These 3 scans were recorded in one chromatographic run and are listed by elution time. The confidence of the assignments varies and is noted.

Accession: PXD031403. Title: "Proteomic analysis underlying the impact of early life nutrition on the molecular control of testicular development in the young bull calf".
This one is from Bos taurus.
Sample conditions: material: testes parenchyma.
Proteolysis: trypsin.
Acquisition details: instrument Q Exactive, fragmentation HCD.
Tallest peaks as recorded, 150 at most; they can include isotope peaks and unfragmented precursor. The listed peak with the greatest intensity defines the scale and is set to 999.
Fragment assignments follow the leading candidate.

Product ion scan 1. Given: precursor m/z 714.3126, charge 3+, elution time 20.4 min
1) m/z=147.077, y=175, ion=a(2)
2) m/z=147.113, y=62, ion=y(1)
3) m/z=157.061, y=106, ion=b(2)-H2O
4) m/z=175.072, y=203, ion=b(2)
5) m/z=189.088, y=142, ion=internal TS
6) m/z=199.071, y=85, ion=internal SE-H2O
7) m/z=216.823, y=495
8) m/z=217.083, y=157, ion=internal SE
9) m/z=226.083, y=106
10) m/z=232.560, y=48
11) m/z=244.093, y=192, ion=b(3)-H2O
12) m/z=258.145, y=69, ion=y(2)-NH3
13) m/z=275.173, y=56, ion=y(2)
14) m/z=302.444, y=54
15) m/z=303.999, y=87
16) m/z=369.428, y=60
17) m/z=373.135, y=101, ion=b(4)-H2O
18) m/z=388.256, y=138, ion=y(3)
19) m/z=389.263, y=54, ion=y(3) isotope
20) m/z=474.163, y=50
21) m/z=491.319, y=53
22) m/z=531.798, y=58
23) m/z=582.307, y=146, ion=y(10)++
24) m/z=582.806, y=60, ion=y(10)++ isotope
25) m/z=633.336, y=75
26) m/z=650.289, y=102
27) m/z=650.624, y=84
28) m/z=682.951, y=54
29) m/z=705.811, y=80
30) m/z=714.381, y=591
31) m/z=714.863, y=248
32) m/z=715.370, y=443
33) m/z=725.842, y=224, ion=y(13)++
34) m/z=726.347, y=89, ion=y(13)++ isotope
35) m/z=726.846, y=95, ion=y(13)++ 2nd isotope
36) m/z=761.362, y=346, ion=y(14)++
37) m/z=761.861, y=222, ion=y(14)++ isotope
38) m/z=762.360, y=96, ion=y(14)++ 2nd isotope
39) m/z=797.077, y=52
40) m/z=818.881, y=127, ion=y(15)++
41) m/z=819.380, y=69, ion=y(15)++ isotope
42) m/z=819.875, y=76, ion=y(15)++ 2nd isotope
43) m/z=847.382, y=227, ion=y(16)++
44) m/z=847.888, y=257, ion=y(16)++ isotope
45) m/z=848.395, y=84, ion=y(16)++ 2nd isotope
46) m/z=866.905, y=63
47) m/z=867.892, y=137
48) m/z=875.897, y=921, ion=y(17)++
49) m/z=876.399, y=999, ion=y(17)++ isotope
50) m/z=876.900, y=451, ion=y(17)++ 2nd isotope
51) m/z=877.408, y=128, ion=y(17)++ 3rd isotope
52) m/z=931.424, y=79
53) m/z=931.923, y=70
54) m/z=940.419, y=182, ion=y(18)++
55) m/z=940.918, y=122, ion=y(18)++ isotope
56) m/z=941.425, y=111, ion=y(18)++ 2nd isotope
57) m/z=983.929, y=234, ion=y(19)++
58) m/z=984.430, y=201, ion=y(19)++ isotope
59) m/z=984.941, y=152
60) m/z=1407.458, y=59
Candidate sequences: {"SSSEGGDAGN(+0.98)DTRNTTSDLQK": "85%", "SSSEGGDAGNDTRN(+0.98)TTSDLQK": "10%"}
Observed mass: 2139.916 Da

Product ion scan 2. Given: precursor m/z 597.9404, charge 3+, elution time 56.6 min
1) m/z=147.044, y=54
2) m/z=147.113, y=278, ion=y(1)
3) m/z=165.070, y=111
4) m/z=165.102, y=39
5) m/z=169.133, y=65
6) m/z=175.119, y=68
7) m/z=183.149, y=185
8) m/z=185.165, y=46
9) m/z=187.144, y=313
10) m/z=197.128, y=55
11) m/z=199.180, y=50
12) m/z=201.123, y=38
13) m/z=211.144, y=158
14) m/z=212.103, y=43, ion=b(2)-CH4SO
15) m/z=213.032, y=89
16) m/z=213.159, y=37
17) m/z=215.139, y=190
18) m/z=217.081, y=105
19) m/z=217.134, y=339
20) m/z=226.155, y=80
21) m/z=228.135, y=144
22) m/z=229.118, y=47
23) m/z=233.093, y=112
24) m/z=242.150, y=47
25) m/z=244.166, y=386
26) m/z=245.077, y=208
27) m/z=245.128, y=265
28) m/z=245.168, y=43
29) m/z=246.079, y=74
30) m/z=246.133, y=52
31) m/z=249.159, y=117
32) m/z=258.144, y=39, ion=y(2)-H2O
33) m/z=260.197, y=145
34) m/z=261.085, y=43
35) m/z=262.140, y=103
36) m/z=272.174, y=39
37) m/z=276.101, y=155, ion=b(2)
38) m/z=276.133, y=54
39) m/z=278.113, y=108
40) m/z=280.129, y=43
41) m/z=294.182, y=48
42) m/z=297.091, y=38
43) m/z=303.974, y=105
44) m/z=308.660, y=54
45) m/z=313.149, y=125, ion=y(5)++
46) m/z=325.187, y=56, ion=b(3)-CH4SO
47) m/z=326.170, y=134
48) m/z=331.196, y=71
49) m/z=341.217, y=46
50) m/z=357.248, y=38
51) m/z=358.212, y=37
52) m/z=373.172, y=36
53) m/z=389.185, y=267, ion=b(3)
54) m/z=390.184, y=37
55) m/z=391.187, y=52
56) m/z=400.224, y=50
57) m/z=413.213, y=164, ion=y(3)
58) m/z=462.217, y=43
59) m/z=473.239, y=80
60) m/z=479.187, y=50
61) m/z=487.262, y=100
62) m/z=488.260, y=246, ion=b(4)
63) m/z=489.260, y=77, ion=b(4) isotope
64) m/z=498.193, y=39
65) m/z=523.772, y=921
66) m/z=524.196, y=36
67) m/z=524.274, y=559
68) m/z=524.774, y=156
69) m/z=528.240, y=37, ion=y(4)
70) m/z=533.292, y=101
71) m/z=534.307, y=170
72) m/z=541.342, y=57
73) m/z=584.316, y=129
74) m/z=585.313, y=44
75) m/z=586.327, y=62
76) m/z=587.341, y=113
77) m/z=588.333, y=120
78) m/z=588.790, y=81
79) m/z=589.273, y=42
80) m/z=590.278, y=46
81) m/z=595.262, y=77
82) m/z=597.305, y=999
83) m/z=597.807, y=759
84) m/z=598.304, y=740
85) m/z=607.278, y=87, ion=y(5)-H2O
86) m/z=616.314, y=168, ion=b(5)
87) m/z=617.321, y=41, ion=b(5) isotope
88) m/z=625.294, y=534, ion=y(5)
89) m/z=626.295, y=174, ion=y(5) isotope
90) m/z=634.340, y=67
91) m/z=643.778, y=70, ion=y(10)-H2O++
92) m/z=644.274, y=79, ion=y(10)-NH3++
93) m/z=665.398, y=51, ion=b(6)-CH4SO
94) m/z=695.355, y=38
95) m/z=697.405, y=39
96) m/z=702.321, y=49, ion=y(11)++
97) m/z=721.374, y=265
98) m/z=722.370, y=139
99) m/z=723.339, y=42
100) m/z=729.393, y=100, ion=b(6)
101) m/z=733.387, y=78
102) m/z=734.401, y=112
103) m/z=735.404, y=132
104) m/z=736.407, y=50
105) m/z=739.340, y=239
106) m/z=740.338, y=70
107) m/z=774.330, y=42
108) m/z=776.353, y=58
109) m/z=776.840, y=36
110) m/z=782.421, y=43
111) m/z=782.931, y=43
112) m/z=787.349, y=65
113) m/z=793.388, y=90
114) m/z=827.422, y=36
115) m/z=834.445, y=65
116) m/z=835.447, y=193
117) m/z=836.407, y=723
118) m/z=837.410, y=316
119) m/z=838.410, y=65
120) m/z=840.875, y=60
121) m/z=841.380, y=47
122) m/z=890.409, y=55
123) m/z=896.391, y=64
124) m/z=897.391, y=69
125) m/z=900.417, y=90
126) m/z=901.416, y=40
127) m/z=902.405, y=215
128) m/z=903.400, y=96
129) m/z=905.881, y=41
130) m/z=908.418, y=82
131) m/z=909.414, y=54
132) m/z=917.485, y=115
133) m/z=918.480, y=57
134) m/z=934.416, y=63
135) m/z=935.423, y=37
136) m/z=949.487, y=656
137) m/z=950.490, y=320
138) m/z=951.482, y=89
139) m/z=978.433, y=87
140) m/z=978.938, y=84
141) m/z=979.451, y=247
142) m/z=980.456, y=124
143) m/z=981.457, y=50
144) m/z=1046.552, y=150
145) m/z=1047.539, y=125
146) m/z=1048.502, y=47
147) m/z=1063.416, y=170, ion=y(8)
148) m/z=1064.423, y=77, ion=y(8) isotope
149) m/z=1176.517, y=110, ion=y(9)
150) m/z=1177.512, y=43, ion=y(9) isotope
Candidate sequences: {"M(+15.99)QLVQLC(+57.02)YN(+0.98)PDHEK": "60%"}
Observed mass: 1790.799 Da

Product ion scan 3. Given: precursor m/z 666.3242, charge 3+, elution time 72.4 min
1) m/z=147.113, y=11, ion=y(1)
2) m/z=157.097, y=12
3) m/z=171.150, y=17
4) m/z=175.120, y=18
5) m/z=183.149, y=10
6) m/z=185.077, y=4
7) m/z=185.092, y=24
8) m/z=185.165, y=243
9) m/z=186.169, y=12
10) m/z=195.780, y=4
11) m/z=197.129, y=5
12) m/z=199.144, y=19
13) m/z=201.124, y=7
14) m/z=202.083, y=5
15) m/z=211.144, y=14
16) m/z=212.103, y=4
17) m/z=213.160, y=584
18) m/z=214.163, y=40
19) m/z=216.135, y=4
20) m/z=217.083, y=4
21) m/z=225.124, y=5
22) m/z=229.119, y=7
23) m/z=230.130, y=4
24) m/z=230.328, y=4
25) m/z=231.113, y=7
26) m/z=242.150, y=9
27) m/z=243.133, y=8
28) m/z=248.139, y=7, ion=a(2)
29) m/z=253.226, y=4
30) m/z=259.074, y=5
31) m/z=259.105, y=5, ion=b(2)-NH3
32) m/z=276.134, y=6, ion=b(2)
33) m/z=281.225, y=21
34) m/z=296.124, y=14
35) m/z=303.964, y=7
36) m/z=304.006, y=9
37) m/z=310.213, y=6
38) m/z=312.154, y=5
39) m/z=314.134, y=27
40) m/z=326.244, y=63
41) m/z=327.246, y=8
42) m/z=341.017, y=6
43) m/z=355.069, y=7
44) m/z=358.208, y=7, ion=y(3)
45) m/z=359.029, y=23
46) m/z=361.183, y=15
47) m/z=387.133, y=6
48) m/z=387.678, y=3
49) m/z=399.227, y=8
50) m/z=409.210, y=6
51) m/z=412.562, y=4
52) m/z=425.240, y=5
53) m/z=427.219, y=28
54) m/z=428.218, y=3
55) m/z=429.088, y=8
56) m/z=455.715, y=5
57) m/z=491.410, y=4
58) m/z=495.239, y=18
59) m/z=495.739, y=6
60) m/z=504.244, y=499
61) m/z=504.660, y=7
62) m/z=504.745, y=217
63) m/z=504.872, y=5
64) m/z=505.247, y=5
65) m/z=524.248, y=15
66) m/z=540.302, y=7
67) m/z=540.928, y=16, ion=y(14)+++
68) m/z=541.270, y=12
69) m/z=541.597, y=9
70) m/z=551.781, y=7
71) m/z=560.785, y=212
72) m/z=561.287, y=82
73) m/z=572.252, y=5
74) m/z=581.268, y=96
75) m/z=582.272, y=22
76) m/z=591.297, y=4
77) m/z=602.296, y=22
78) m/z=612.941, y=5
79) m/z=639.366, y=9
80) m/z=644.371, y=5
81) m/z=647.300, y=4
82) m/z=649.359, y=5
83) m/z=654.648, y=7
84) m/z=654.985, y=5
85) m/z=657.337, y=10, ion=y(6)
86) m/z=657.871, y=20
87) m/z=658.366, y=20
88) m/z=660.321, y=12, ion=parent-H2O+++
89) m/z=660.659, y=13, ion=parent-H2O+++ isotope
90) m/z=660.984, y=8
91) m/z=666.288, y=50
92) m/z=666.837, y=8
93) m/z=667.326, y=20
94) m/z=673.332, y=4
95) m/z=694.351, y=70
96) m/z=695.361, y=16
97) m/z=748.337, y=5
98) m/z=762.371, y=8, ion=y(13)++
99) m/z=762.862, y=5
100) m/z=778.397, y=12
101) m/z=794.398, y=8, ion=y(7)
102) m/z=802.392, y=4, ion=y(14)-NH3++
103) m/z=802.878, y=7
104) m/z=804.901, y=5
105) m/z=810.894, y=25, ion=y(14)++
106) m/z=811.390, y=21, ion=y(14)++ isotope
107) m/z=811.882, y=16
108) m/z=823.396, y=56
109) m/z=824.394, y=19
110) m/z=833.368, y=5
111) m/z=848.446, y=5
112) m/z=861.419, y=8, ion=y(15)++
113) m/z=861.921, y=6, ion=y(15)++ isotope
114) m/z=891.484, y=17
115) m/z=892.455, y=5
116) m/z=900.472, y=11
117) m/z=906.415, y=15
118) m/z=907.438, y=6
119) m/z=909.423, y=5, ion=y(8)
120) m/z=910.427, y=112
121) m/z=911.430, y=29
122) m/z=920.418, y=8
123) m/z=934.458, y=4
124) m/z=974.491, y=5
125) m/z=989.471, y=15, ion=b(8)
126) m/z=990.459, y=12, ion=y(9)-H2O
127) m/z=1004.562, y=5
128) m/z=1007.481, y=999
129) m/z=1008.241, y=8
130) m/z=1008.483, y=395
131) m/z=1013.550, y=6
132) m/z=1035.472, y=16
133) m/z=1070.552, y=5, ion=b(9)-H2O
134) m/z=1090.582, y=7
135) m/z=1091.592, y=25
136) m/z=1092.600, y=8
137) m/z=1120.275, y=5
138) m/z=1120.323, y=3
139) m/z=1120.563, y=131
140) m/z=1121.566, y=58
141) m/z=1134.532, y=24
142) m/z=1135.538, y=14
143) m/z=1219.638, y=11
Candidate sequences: {"QFTPC(+57.02)Q(+0.98)LLVDHANNPNK": "45%"}
Observed mass: 1995.951 Da